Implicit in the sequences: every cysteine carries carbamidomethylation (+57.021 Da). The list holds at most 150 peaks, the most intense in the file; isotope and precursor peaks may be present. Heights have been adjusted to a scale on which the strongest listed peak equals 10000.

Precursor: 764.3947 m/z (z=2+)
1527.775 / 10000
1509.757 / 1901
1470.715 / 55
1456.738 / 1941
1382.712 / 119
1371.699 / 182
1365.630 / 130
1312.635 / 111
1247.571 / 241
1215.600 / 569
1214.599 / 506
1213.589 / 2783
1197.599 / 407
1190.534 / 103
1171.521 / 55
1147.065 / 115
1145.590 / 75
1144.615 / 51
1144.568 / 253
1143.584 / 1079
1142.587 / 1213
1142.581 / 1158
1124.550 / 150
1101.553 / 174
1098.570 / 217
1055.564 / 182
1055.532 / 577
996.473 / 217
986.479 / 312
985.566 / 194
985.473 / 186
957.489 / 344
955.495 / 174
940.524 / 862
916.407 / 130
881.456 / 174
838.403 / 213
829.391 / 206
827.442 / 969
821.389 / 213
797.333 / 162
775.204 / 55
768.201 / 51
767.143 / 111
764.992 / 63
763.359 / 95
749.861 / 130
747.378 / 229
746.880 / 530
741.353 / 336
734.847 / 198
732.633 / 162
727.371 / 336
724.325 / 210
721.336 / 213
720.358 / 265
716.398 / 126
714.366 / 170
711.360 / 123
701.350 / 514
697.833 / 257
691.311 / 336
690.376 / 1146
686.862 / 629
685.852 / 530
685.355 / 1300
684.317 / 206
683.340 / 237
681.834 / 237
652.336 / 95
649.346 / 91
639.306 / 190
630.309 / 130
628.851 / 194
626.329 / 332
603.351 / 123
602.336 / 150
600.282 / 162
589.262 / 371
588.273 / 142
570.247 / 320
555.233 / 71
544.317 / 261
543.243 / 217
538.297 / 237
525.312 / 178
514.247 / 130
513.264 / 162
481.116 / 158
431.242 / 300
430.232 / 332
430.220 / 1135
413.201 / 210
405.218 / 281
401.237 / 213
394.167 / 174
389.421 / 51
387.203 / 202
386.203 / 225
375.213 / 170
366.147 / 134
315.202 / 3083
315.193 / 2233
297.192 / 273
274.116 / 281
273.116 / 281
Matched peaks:
315.202,y_3 +PAK
430.232,y_4 +D
690.376,y_6 +FI
827.442,y_7 +H
940.524,y_8 +I
1055.564,y_9 +D
1142.587,y_10 +S
685.355,y_12++ +NL
1456.738,y_13 +S
273.116,b_3 +ASN
386.203,b_4 +L
588.273,b_6 +SD
701.350,b_7 +I
838.403,b_8 +H
985.473,b_9 +F
1098.570,b_10 +I
1213.589,b_11 +D
297.192,y_3-H2O
413.201,y_4-NH3
525.312,y_5-H2O
405.218,y_7-H2O++
720.358,y_13-NH3++
570.247,b_6-H2O
683.340,b_7-H2O
684.317,b_7-NH3
821.389,b_8-NH3
1527.775,prec
685.852,y_12++ isotope
1143.584,y_10 isotope
1214.599,b_11 isotope
1215.600,b_11 2nd isotope
Leading candidate: ASNLSDIHFIDPAK (secure, 99%)
Modified residues: none; Formula: C68H106N18O22; Calculated monoisotopic mass: 1526.7729 Da; Error: +1.3 ppm; Share of listed intensity explained: 60%; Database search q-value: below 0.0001; Taxon: Flavobacterium johnsoniae

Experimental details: Species of origin: Flavobacterium johnsoniae. The study asks what the TamA-like lipoprotein TamL does in the Bacteroidota Flavobacterium johnsoniae, using an IPTG-controlled TamL depletion strain. Cells were grown with IPTG (TamL expressed) or without it (TamL depleted), and outer membrane fractions and outer membrane vesicles were compared by label-free proteomics, with lipidomics and pull-downs as further analyses. The digesting enzyme was trypsin. Measurements were performed with timsTOF Pro as the instrument.